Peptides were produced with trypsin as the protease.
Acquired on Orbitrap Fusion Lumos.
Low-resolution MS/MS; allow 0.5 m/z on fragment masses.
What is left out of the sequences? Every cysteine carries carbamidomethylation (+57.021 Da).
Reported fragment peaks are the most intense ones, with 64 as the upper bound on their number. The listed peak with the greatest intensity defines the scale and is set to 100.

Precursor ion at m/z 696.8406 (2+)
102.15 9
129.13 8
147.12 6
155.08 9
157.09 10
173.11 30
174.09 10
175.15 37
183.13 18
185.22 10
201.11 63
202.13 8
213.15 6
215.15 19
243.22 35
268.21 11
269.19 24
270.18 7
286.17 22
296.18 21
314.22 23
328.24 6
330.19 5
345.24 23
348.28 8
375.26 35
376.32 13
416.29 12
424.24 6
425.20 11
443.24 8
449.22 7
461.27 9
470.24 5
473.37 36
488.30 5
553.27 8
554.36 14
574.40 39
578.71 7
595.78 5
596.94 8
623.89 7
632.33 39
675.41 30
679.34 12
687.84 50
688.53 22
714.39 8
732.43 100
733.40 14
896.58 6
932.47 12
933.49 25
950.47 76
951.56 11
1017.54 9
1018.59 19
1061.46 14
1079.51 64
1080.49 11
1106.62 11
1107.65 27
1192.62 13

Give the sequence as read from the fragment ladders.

Precursor at m/z 696.8406 and 2+, hence neutral mass 1391.667 Da.

Start at 19.018 (water plus a proton) and follow the y series from the C-terminus:
y1 175.15: +156.13 = R
y3 345.24: +170.09 = perhaps A + V, or G + L/I (order unknown)
y4 416.29: +71.05 = A
y5 473.37: +57.08 = G
y6 574.40: +101.03 = T
y7 675.41: +101.01 = T
y8 732.43: +57.02 = G
y(n) 950.47: +218.04 = perhaps A + F, or A + M(+15.99), or M + S (order unknown)
y(n) 1079.51: +129.04 = E
y(n) 1192.62: +113.11 = L/I
The gap from the last y ion to the whole peptide (MH+) is 200.05, which corresponds to perhaps A + E, or L/I + S, or T + V (order unknown)

Beginning at a proton (1.007), read the b ions from the N-terminus:
b2 201.11: +200.10 = perhaps A + E, or L/I + S, or T + V (order unknown)
b3 314.22: +113.11 = L/I
b4 443.24: +129.02 = E

Putting the steps together: [200.10]LE[218.04]GTTGA[170.09]R. This is not a full sequence. L = Leu or Ile.

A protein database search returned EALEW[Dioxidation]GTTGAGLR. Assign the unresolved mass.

The gap of 200.10 is EA, calculated 200.080.
The gap of 218.04 is W[Dioxidation], calculated 218.069.
The gap of 170.09 is GL, calculated 170.106.
Whole peptide: calculated 1391.668 Da, measured 1391.667.

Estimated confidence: 90%
Fragment ions: a1 102.15 | y1-H2O 157.09 | a2 173.11 | y1 175.15 | b2-H2O 183.13 | b2 201.11 | a3 286.17 | b3-H2O 296.18 | b3 314.22 | y3-NH3 328.24 | y3 345.24 | y4 416.29 | b4-H2O 425.20 | b4 443.24 | y5 473.37 | y6 574.40 | y11^2 596.94 | y12^2 632.33 | y7 675.41 | p-H2O^2 687.84 | y8-H2O 714.39 | y8 732.43 | y8 M+1 733.40 | y9-H2O 932.47 | y9-NH3 933.49 | y9 950.47 | y9 M+1 951.56 | y10-H2O 1061.46 | y10 1079.51 | y10 M+1 1080.49 | y11 1192.62